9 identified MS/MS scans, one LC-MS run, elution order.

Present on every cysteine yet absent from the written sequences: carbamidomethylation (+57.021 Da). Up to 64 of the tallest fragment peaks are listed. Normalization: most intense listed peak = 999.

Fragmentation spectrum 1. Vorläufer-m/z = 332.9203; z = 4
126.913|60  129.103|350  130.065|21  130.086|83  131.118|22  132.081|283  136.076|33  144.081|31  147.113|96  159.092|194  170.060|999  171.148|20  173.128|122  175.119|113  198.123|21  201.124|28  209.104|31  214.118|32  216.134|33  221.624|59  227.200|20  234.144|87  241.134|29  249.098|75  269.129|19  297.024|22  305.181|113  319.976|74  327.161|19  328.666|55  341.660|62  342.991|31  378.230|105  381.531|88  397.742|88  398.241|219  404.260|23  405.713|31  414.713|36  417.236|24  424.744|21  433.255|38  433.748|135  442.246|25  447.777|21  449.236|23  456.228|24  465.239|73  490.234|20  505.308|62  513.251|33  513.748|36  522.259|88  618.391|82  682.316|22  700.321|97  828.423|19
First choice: WVNTKEEHASK
Probability correct: 99%
Competing matches: none
PTMs: none; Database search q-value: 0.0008; Stretches of unproven order: none
Peak annotations: y(1)-H2O 129.103; y(1)-NH3 130.086; y(1) 147.113; Imm-W 159.092; y(2)-H2O 216.134; y(4)(2+) 221.624; y(2) 234.144; y(3) 305.181; precursor-NH3(4+) 328.666; y(6)-H2O(2+) 341.660; y(10)(3+) 381.531; y(7)-H2O(2+) 405.713; y(7)(2+) 414.713; y(4) 442.246; y(8)-H2O(2+) 456.228; y(8)(2+) 465.239; y(9)-H2O(2+) 513.251; y(9)-NH3(2+) 513.748; y(9)(2+) 522.259; y(6)-H2O 682.316; y(6) 700.321; y(7) 828.423

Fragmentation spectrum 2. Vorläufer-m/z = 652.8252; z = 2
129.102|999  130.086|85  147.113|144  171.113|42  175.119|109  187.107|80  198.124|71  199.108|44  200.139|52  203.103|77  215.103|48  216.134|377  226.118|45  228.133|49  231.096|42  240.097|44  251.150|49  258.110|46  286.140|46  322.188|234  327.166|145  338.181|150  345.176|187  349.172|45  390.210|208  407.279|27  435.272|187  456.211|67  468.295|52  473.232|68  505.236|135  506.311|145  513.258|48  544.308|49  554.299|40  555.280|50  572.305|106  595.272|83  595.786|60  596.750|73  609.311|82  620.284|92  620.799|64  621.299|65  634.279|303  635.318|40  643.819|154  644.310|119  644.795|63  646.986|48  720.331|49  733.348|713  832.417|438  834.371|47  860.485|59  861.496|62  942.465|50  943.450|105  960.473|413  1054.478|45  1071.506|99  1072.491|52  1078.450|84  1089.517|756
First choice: SKEQVVEDTNR
Probability correct: 99%
Competing matches: none
PTMs: none; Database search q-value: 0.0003; Stretches of unproven order: T9-N10
Peak annotations: y(1) 175.119; b(2)-H2O 198.124; b(2)-NH3 199.108; internal QV-CO 200.139; b(2) 216.134; internal QV 228.133; internal EQ-H2O 240.097; internal EQ 258.110; b(3)-H2O 327.166; b(3) 345.176; y(3) 390.210; b(4)-NH3 456.211; b(4) 473.232; y(4) 505.236; a(5) 544.308; b(5)-H2O 554.299; b(5)-NH3 555.280; b(5) 572.305; y(10)(2+) 609.311; y(5) 634.279; precursor-H2O(2+) 643.819; precursor-NH3(2+) 644.310; y(6) 733.348; y(7) 832.417; y(8)-H2O 942.465; y(8)-NH3 943.450; y(8) 960.473; y(9)-H2O 1071.506; y(9)-NH3 1072.491; y(9) 1089.517

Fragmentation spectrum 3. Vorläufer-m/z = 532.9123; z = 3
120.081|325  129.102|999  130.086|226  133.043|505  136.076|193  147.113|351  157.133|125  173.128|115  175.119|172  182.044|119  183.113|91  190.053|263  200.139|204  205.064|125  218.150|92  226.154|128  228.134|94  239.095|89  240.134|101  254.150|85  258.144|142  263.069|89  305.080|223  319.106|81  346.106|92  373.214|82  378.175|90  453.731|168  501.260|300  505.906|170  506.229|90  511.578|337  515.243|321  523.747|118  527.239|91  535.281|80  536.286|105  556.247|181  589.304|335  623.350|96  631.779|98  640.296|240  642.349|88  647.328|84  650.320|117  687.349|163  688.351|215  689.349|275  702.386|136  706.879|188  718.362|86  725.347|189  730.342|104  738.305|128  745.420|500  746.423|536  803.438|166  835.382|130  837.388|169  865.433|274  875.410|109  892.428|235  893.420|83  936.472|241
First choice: M[Oxidation]GLSYHNQNNFQK
Probability correct: 99%
Competing matches: none
PTMs: oxidation on M1; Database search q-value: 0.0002; Stretches of unproven order: S4-Y5, N7-Q8, N10-Q12
Peak annotations: Imm-F 120.081; y(1)-H2O 129.102; y(1)-NH3 130.086; Imm-Y 136.076; y(1) 147.113; b(2) 205.064; b(3)-CH4SO 254.150; y(2)-NH3 258.144; precursor-CH4SO(3+) 511.578; y(8)(2+) 515.243; precursor-NH3(3+) 527.239; y(4) 536.286; y(10)-NH3(2+) 631.779; y(10)(2+) 640.296; y(5) 650.320; y(12)(2+) 725.347; y(7)-NH3 875.410; y(7) 892.428

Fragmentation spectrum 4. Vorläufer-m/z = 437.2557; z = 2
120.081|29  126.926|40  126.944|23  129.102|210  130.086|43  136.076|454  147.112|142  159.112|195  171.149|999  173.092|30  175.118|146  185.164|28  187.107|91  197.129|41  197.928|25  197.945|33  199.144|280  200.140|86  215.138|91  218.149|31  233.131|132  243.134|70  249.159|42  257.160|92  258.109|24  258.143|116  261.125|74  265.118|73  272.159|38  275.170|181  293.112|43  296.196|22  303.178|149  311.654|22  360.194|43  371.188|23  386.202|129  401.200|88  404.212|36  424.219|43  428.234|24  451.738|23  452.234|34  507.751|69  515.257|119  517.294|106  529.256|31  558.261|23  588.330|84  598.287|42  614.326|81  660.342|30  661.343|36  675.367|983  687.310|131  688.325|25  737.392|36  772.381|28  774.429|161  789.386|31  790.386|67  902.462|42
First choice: VVSALEQK
Probability correct: 99%
Competing matches: none
PTMs: none; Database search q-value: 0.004; Stretches of unproven order: none
Peak annotations: y(1)-H2O 129.102; y(1)-NH3 130.086; y(1) 147.112; internal VS-CO 159.112; a(2) 171.149; internal VS 187.107; b(2) 199.144; internal LE-CO 215.138; internal LE 243.134; y(2)-H2O 257.160; internal EQ 258.109; y(2)-NH3 258.143; internal SAL 272.159; y(2) 275.170; internal LEQ 371.188; y(3)-H2O 386.202; internal SALE 401.200; y(3) 404.212; y(4) 517.294; y(5) 588.330; y(6) 675.367; y(7) 774.429

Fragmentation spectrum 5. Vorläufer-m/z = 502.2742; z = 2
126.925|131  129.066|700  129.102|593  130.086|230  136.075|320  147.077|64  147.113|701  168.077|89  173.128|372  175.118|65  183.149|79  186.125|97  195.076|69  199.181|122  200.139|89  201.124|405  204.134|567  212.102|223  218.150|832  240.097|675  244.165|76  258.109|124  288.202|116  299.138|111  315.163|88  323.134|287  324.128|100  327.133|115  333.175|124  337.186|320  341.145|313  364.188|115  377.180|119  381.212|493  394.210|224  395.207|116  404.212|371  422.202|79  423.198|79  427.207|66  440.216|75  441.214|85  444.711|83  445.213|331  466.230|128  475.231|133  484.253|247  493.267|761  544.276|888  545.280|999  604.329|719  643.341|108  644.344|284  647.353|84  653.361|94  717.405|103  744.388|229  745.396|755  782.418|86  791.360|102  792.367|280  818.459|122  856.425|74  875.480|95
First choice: QGTITVAEGK
Probability correct: 99%
Competing matches: none
PTMs: none; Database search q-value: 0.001; Stretches of unproven order: T5-V6
Peak annotations: y(1)-H2O 129.102; y(1)-NH3 130.086; y(1) 147.113; b(2)-H2O 168.077; y(2)-H2O 186.125; y(2) 204.134; internal AEG-H2O 240.097; internal AEG 258.109; y(3)-H2O 315.163; y(3) 333.175; y(4) 404.212; precursor-H2O(2+) 493.267; y(6) 604.329; b(7)-H2O 653.361; y(7) 717.405; y(8) 818.459; y(9) 875.480

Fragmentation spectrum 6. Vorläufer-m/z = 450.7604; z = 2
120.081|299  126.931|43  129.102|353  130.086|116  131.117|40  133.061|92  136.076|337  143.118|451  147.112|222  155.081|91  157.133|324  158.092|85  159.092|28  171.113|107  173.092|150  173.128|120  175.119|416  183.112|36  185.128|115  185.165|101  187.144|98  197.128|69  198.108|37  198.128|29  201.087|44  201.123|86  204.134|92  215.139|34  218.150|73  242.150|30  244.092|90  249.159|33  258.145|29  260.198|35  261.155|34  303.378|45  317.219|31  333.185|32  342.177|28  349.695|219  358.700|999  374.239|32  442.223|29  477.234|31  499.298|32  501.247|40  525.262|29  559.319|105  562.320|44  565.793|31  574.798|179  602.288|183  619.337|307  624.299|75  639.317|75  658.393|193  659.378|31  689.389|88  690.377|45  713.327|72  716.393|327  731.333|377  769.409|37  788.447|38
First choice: ALPGTSIGGK
Probability correct: 99%
Competing matches: none
PTMs: none; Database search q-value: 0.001; Stretches of unproven order: A1-L2, T5-S6
Peak annotations: y(1)-H2O 129.102; y(1)-NH3 130.086; y(1) 147.112; a(2) 157.133; b(2) 185.128; y(2) 204.134; internal SIG 258.145; y(3) 261.155; y(8)-H2O(2+) 349.695; y(8)(2+) 358.700; y(4) 374.239; y(6) 562.320; y(7) 619.337; y(8) 716.393

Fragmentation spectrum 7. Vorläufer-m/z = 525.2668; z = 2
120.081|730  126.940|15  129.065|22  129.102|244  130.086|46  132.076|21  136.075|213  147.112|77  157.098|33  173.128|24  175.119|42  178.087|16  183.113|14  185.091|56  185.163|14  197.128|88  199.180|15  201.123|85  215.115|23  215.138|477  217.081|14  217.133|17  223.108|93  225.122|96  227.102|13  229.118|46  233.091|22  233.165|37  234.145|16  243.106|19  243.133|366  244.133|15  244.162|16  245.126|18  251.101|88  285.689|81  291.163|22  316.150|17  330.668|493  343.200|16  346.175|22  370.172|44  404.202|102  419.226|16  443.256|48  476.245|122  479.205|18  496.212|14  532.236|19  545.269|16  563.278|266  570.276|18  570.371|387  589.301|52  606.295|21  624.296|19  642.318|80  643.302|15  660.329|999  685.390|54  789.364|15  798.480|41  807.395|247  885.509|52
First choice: ELFPSGQGSK
Probability correct: 99%
Competing matches: none
PTMs: none; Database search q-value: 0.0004; Stretches of unproven order: E1-L2
Peak annotations: Imm-F 120.081; y(1)-H2O 129.102; y(1)-NH3 130.086; y(1) 147.112; internal PS-CO 157.098; internal PS 185.091; a(2) 215.138; internal FP-CO 217.133; b(2)-H2O 225.122; y(2) 234.145; internal GQG 243.106; b(2) 243.133; internal FP 245.126; y(3) 291.163; y(7)(2+) 330.668; internal PSGQ 370.172; y(8)(2+) 404.202; y(4) 419.226; y(5) 476.245; y(6)-H2O 545.269; y(6) 563.278; y(7)-H2O 642.318; y(7)-NH3 643.302; y(7) 660.329; y(8) 807.395

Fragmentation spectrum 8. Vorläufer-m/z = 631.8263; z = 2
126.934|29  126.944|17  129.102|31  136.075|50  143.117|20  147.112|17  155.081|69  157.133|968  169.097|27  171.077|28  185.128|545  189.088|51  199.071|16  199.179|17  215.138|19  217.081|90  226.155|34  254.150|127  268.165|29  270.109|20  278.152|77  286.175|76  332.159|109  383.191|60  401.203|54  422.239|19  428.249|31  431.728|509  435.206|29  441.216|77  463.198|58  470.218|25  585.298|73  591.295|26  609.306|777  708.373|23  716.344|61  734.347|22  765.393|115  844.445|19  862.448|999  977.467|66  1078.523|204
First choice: AITDPGVPAYMK
Probability correct: 99%
Competing matches: none
PTMs: none; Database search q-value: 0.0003; Stretches of unproven order: A1-I2, P8-A9
Peak annotations: y(1)-H2O 129.102; Imm-Y 136.075; y(1) 147.112; internal PG 155.081; a(2) 157.133; internal PA 169.097; b(2) 185.128; internal TD-CO 189.088; internal TD-H2O 199.071; internal IT 215.138; internal TD 217.081; internal PGV 254.150; b(3)-H2O 268.165; internal DPG 270.109; y(2) 278.152; b(3) 286.175; internal PAY 332.159; b(4)-H2O 383.191; b(4) 401.203; internal PGVPA 422.239; y(8)(2+) 431.728; y(3) 441.216; internal PAYM 463.198; internal PGVPAY 585.298; y(5) 609.306; y(6) 708.373; y(7) 765.393; y(8) 862.448; y(9) 977.467; y(10) 1078.523

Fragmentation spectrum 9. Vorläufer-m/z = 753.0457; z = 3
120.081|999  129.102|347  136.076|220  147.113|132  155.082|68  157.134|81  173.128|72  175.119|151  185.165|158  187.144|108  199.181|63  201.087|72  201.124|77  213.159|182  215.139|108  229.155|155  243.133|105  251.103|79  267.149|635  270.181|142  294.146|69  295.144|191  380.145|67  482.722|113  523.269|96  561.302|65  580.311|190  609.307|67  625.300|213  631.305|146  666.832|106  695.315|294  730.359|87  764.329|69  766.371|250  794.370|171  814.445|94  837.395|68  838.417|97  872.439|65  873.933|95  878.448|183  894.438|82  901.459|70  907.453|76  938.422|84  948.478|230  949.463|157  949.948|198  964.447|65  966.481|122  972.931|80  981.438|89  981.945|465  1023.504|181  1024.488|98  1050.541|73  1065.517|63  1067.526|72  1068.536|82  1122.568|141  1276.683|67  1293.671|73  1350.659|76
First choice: TTTERPVYPFSAIVGQSEM[Oxidation]K
Probability correct: 90%
Competing matches: none
PTMs: oxidation on M19; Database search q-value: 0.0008; Stretches of unproven order: T1-Y8, S11-A12, V14-E18
Peak annotations: Imm-F 120.081; y(1)-H2O 129.102; Imm-Y 136.076; y(1) 147.113; internal IVG 270.181; y(2) 294.146; b(9)(2+) 523.269; y(6)-CH4SO 631.305; b(12)-H2O(2+) 666.832; y(7) 794.370; y(8) 907.453; b(8) 948.478; y(10) 1065.517; b(12) 1350.659

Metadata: Enzyme: trypsin. Fragmentation was carried out by HCD.